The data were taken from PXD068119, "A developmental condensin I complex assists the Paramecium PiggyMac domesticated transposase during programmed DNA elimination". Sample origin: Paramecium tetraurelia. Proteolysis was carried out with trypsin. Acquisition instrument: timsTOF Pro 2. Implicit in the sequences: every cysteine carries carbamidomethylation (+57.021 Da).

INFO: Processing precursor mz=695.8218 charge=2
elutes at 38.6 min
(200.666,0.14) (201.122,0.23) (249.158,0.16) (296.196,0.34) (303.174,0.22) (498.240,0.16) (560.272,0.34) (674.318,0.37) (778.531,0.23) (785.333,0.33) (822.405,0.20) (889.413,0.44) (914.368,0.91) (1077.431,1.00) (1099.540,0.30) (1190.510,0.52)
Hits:
#1 VTLYESTDYN[+0.9840]GK - 80%
Ions assigned: b2 = 201.122 | b3-H2O = 296.196 | y7 = 785.333 | y8 = 914.368 | y9 = 1077.431 | y10 = 1190.510